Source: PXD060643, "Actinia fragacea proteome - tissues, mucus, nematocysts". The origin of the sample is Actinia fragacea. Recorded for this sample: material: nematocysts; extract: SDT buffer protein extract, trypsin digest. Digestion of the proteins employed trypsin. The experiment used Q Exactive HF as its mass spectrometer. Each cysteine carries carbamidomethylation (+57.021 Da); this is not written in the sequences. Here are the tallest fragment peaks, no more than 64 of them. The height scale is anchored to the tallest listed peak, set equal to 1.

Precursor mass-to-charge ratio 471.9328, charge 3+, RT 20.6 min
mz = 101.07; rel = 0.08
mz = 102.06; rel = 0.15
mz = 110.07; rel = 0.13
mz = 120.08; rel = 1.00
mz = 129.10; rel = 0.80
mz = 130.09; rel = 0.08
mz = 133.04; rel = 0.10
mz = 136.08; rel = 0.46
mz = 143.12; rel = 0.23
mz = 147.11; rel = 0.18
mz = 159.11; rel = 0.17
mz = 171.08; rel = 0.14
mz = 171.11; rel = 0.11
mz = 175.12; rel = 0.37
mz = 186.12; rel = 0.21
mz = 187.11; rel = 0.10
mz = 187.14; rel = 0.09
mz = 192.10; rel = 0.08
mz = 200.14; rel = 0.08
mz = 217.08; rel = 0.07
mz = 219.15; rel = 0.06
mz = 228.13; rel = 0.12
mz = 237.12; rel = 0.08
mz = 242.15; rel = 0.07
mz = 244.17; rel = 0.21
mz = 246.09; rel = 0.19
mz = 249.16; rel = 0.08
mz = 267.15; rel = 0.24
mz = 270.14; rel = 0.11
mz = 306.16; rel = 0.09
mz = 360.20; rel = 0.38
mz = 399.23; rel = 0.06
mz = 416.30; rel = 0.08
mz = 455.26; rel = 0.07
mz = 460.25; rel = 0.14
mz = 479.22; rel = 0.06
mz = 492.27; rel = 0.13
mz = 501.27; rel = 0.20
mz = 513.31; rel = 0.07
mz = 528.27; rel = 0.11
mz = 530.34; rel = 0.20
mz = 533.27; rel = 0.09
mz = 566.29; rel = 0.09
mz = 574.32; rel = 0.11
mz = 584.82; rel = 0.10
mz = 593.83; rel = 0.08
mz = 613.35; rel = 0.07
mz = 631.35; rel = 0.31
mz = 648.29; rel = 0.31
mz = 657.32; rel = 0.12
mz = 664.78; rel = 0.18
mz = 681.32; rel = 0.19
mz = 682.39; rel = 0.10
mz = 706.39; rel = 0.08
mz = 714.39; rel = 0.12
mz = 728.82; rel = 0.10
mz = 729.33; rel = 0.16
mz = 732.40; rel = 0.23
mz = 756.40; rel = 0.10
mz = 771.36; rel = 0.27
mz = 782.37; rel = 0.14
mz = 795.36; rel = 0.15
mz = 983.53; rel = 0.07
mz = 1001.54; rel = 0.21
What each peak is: y3 at 360.20, y1 at 175.12, y6 at 631.35, y7 at 732.40, y10 at 1001.54, y10²⁺ at 501.27, y10-H2O²⁺ at 492.27, y7-H2O at 714.39, b3 at 228.13, internal P(+15.99)GV at 270.14, b8 at 682.39, y12-H2O²⁺ at 584.82, b7-NH3 at 566.29, imm Q at 101.07, a3 at 200.14, y12²⁺ at 593.83, y6-H2O at 613.35, y10-H2O at 983.53
Shortlist:
1. GGIGKP(+15.99)GVTGTLGQR	more likely than not
Precursor neutral mass: 1412.777 Da